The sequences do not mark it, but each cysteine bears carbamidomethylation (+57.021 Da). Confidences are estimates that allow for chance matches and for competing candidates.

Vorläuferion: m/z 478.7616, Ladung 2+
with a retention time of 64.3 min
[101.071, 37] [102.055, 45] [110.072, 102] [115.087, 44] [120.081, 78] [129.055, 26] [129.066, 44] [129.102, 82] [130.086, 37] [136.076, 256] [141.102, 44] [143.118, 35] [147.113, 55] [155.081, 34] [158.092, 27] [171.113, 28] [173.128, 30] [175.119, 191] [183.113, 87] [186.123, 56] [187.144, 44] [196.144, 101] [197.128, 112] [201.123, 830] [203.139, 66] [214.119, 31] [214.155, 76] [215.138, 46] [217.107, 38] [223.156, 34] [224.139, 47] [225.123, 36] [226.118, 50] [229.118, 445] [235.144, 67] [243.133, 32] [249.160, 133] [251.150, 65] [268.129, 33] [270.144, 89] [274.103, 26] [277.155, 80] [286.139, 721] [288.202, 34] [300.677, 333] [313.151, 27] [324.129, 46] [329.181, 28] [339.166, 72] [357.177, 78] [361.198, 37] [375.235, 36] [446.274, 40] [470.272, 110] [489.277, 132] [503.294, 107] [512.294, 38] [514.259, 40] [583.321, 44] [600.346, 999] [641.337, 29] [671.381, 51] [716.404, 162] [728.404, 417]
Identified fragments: 175.12 y1; 288.20 y2; 375.24 y3; 446.27 y4; 503.29 y5; 600.35 y6; 300.68 y6(2+); 671.38 y7; 728.40 y8; 229.12 b2; 286.14 b3; 357.18 b4; 158.09 y1-NH3; 583.32 y6-NH3; 268.13 b3-H2O; 339.17 b4-H2O; 201.12 a2; 329.18 a4; 101.07 int GA-CO; 129.07 int GA; 143.12 int LG-CO; 155.08 int PG; 171.11 int LG; 226.12 int GAP; 313.15 int PGAS
Likeliest peptide: DLGAPGASIR, 99%
Modifications: none; Chemical formula: C40H69N13O14; Precursor error: -0.0 ppm; Share of listed intensity explained: 64%; Bonds covered: 8 of 9; From protein: Telomerase protein component 1 (TEP1, Q99973); Protein positions: 1837-1846; Protein's organism: Homo sapiens; Stretches of unproven order: D1-L2

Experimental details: Sample organism: Homo sapiens. Conditions of this sample: material: colorectal tissue, microdissected cells (FFPE); clinical group: adenoma. The enzyme used for digestion was trypsin. Ion dissociation was performed by HCD.